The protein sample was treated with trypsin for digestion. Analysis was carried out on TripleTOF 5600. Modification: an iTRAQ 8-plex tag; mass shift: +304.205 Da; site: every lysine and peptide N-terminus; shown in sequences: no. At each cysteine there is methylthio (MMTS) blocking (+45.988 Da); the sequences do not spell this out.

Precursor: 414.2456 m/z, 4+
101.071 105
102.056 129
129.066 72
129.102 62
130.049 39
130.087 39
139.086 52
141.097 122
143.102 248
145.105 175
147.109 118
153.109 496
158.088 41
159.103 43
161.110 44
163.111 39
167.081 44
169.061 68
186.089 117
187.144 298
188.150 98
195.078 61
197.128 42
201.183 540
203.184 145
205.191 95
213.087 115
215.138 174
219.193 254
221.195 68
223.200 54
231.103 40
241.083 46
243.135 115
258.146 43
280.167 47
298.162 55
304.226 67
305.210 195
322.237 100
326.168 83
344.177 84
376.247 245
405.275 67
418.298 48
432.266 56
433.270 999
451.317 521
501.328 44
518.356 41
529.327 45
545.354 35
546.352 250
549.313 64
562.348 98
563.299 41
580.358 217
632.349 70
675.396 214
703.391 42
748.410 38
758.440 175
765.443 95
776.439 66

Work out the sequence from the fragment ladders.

Neutral mass 1652.953 Da (precursor m/z 414.2456, 4+).

y ions, from the C-terminus, starting at water plus a proton (19.018):
y1 451.317: +432.299 = K(+304.21)
y2 580.358: +129.041 = E
y4 765.443: +185.085 = a gap that may be A + N, or G + Q (this step gives no order)
Interval from the last y ion to the full peptide (MH+): 888.52 = an open gap

b ions, from the N-terminus, starting at a proton (1.007):
b1 433.270: +432.263 = Q with the terminal +304.21
b2 546.352: +113.082 = L/I
b3 675.396: +129.044 = E
b4 776.439: +101.043 = T

Given the precursor mass, the b ion at 776.439 and the y ion at 765.443 break bonds that are 113.09 apart: L/I

From these steps alone: QLETL[185.085]EK. Read L as L or I.

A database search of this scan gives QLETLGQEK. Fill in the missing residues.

GQ accounts for the 185.085 gap (calc. 185.080).
Its calculated mass is 1652.956 Da, and the precursor gives 1652.953.

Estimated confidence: 99%
Fragment ions:
y1 +K 451.317
y2 +E 580.358
y4 +GQ 765.443
b1 +Q 433.270
b2 +L 546.352
b3 +E 675.396
b4 +T 776.439
y2-H2O 562.348
y4-NH3 748.410
b2-NH3 529.327
b4-H2O 758.440
a1 405.275
a2 518.356
immonium Q 101.071
immonium E 102.056
tag ion 305.210